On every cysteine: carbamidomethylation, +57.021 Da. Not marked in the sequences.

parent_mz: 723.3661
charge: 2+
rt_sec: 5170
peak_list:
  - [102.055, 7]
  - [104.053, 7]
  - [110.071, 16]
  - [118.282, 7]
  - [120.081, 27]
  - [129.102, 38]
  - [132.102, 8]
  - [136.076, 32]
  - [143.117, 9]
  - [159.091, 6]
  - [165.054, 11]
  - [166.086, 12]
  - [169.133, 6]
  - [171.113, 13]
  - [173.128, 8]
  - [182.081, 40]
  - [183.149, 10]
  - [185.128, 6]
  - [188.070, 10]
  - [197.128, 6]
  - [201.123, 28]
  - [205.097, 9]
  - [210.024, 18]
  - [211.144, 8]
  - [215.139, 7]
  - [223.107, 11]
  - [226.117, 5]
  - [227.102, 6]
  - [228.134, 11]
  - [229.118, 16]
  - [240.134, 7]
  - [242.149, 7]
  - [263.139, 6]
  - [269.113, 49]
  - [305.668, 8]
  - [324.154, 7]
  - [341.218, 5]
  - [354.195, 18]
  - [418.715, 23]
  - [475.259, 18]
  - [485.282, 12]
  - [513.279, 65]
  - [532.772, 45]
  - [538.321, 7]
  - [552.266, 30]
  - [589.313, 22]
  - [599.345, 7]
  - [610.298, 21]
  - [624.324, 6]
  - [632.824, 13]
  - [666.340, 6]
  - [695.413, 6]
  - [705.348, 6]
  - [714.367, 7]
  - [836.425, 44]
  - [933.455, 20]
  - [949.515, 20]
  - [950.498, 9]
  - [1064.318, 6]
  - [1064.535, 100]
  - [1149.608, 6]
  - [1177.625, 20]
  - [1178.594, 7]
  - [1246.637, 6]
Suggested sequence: GLRGEPPELDLSY (prob. 0.99)
Modifications: none
Formula: C64H100N16O22
Explained intensity: 66%
Organism: Homo sapiens
Observed mass: 1444.718 Da
Order taken from the database: G1-L2, R3-E5
Fragment assignments:
1064.535	b10
513.279	b5
269.113	y2
532.772	b10++
836.425	b8
182.081	y1
136.076	imm(Y)
552.266	PPELD internal
201.123	LS internal
418.715	b8++
589.313	b11++
933.455	y8
1177.625	b11
949.515	b9
475.259	b9++
354.195	b7++
229.118	LD internal
171.113	b2
632.824	b12++
485.282	a5
143.117	a2
305.668	b6++
173.128	LS-CO internal
324.154	EPP internal
714.367	parent-H2O++
102.055	imm(E)
1246.637	b12-H2O
227.102	EP internal

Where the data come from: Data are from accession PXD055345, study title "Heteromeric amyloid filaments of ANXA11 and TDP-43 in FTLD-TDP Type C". Source species: Homo sapiens. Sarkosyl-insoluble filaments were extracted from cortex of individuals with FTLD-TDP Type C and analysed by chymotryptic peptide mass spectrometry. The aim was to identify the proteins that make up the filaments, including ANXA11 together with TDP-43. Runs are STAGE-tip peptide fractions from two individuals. Sample conditions: material: prefrontal cortex, sarkosyl-insoluble filament extract; clinical group: FTLD-TDP type C; extract: sarkosyl-insoluble, chymotrypsin digest; fraction: 2. Digestion was done with chymotrypsin. MS instrument: Q Exactive Plus | fragmentation: HCD.